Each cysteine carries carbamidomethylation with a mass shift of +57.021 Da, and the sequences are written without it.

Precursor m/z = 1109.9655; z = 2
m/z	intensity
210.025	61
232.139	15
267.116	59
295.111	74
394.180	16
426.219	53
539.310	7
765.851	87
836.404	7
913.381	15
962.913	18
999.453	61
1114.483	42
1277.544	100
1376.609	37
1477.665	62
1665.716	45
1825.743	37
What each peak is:
| m/z | ion |
|---|---|
| 232.139 | y2 +GR |
| 426.219 | y4 +GH |
| 539.310 | y5 +L |
| 999.453 | y8 +YCH |
| 1114.483 | y9 +D |
| 1277.544 | y10 +Y |
| 1376.609 | y11 +V |
| 1477.665 | y12 +T |
| 1665.716 | y14 +GM |
| 1825.743 | y15 +C |
| 913.381 | y15++ |
| 962.913 | y16++ +V |
| 295.111 | b2 +MY |
| 394.180 | b3 +V |
| 267.116 | a2 |
Ranked matches:
- MYVCGMTVYDYCHLGHGR (99%)
PTMs: only the fixed ones | Theoretical neutral mass: 2217.9217 Da | Error: -2.3 ppm | Share of listed intensity explained: 81% | Bond coverage: 11 of 17 | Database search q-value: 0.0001 | Protein: Cysteine--tRNA ligase (cysS, Q88IU4) | Location: 25-42 | Measured neutral mass: 2217.916 Da | Stretches of unproven order: M1-Y2, G5-M6, Y11-H13, G15-H16, G17-R18

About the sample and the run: The analysed material came from Pseudomonas putida KT2440. Sample conditions: strain: PaW85 (KT2440 isogenic); material: whole cells; genotype: truA deletion; medium: M9 glucose + casamino acids; time: mid-log phase. The proteins were cleaved with trypsin. Tandem mass spectra were obtained on LTQ Orbitrap XL.